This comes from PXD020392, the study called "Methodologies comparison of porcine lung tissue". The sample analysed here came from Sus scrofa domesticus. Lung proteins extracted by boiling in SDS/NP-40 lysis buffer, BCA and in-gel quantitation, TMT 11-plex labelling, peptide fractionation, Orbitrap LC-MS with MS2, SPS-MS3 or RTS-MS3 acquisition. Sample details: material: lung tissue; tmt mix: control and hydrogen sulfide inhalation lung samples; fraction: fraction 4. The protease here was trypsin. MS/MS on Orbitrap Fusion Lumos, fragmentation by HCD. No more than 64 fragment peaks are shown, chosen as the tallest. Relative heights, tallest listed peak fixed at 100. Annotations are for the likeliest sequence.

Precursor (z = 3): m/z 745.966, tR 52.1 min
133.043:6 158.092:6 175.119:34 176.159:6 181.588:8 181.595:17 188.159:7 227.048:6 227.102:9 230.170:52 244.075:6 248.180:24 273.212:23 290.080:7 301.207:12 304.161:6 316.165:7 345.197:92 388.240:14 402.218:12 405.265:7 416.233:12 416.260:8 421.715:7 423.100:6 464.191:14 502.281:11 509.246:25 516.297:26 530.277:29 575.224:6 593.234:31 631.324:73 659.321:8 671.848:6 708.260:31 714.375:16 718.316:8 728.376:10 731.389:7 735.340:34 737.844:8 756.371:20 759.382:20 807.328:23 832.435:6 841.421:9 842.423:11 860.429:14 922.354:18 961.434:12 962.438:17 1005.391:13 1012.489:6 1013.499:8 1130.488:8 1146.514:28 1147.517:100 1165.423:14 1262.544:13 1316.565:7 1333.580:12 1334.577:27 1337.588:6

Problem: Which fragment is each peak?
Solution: 175.119 y1; 304.161 y2; 464.191 y3; 593.234 y4; 708.260 y5; 807.328 y6; 922.354 y7; 301.207 b1; 388.240 b2; 516.297 b3; 631.324 b4; 759.382 b5; 860.429 b6; 158.092 y1-17; 575.224 y4-18; 1005.391 y8-64; 1165.423 y9-64; 842.423 b6-18; 273.212 a1; 731.389 a5; 832.435 a6; 423.100 int. C[Carbamidomethyl]M[Oxidation]D; 133.043 imm. C(cam); 230.170 whole tag

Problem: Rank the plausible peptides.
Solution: [TMT6plex]-ASQDQTM[Oxidation]C[Carbamidomethyl]M[Oxidation]DVDEC[Carbamidomethyl]ER
Probability correct: 99%

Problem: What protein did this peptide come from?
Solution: Fibrillin-2 (A0A8D1AIW6), residues 1925 to 1940; it is shared, with other genes numbering 17.

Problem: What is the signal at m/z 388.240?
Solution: At m/z 388.240 the ion is b2, which denotes the first 2 residues (AS), charge 1+.